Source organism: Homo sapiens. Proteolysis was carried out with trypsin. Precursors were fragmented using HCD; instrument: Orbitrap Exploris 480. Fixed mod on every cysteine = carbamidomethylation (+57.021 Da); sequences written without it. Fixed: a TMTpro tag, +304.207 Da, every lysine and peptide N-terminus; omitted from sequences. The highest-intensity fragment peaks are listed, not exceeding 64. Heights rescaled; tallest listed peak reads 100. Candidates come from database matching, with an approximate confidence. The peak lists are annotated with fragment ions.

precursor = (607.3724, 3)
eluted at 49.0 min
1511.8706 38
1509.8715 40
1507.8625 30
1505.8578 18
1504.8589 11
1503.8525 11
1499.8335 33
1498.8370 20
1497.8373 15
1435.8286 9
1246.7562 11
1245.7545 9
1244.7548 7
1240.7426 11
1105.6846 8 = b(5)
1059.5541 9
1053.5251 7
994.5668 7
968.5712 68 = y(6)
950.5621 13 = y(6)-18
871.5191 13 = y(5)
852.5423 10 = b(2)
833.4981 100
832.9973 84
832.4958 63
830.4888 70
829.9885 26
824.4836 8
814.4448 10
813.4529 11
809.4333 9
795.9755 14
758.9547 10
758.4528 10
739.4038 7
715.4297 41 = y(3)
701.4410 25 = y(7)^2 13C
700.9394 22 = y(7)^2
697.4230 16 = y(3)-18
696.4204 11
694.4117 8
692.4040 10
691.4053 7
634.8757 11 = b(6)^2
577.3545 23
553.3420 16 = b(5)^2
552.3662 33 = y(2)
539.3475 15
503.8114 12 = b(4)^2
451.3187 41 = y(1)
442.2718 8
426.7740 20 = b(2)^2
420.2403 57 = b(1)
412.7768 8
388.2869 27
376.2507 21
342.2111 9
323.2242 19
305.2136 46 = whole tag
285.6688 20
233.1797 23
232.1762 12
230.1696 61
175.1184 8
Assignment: N(+0.98)KPGVYTK
Confidence: confident, 99%
Modifications: deamidation on N1 | Formula: C65[13C]21H141N13[15N]6O22 | Monoisotopic mass: 1819.1025 Da | Precursor error: -3.9 ppm | Explained intensity: 31% | Observed mass: 1819.095 Da | Order not fixed by the main ion series: none